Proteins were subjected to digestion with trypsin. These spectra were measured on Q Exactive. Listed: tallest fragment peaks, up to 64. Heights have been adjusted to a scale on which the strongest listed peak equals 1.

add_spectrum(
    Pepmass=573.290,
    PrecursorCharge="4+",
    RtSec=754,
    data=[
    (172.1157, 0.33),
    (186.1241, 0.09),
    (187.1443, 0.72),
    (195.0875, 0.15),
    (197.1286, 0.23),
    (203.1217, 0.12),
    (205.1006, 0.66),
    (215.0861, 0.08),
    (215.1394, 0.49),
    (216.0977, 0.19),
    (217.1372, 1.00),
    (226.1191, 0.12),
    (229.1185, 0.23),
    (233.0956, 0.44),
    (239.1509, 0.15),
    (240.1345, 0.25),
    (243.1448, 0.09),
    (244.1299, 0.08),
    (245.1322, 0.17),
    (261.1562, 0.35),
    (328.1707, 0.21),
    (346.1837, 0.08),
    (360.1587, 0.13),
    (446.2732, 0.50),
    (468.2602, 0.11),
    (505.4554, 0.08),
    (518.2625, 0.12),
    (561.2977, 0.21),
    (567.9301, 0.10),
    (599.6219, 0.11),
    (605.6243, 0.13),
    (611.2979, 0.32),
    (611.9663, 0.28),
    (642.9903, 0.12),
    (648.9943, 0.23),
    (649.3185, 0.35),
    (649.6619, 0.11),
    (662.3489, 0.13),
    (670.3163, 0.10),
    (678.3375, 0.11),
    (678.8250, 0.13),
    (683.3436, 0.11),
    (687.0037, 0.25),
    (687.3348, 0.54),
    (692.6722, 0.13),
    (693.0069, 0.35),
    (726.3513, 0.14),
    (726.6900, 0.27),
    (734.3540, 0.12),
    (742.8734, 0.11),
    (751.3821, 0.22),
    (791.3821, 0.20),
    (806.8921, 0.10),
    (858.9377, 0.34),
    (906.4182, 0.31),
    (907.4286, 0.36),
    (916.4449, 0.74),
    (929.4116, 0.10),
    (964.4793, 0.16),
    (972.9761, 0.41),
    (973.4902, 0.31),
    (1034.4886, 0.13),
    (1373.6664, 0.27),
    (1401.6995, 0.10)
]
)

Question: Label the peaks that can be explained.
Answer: 261.16 [y2], 446.27 [y4], 561.30 [y5], 662.35 [y6], 791.38 [y7], 906.42 [y8], 1373.67 [y12], 687.33 [y12++], 751.38 [y13++], 858.94 [y15++], 916.44 [y16++], 611.30 [y16+++], 972.98 [y17++], 648.99 [y17+++], 692.67 [y18+++], 726.35 [y19+++], 215.14 [b2], 346.18 [b3], 243.14 [y2-H2O], 244.13 [y2-NH3], 678.34 [y12-H2O++], 678.83 [y12-NH3++], 742.87 [y13-NH3++], 806.89 [y14-NH3++], 907.43 [y16-H2O++], 964.48 [y17-NH3++], 197.13 [b2-H2O], 328.17 [b3-H2O], 187.14 [a2], 186.12 [internal GK], 205.10 [internal TM-CO], 215.09 [internal TM-H2O], 216.10 [internal SQ], 217.14 [internal MI-CO], 229.12 [internal ID], 233.10 [internal TM], 245.13 [internal MI], 360.16 [internal MID], 468.26 [internal QKPN], 726.69 [y19+++ isotope]

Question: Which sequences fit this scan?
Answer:
1. ITMIDSQKPNQKDETN[+0.9840]GKNK, high

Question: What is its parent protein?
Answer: Uncharacterized protein PFB0145c-like (LOC103511844, A0A3Q0J3L7), residues 330 to 349.

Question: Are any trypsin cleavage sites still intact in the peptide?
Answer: 2, after K12 and K18.

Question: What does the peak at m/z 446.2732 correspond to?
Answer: Identity of m/z 446.2732: y4 - the last 4 residues (GKNK), charge 1+.

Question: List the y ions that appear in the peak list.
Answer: y2, y4, y5, y6, y7, y8, y12, y13, y15, y16, y17, y18 and y19.